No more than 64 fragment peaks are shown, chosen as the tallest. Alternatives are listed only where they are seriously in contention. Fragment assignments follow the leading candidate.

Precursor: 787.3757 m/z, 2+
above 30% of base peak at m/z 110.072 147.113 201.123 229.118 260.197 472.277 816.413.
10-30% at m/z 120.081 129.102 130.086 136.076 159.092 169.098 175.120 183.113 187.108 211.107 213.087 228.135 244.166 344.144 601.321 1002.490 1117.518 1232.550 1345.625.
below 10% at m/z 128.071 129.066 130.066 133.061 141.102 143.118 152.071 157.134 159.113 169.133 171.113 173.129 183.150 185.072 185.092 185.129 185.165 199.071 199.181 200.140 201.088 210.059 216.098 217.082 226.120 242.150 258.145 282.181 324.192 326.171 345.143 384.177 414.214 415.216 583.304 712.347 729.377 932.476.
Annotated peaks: 201.123 a2, 472.277 y4, 229.118 b2, 260.197 y2, 816.413 y7, 147.113 y1, 129.102 y1-18, 159.092 imm(W), 344.144 internal LDD, 130.086 y1-17, 1232.550 y10, 213.087 internal PD, 211.107 b2-18, 1002.490 y8, 1345.625 y11, 1117.518 y9, 601.321 y5, 326.171 internal PDI, 324.192 b3-18, 583.304 y5-18, 345.143 internal SQE, 712.347 y6-17, 729.377 y6, 216.098 internal SQ, 185.092 internal PD-28
Sequences that fit:
- EVLDDWSQEPDIK (confidence 99%)
Mods: none; Chemical formula: C69H104N16O26; Matched intensity: 61%; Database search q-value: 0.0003; Protein's organism: Caenorhabditis elegans

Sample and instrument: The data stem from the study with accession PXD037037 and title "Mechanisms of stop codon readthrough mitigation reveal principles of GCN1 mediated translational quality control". The study's record names Caenorhabditis elegans and Homo sapiens. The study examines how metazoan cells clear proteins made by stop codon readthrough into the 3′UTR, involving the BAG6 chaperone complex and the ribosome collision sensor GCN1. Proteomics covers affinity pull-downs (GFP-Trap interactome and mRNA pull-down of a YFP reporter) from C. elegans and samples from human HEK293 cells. The sample was digested using trypsin. Fragmentation: HCD; instrument: Q Exactive HF.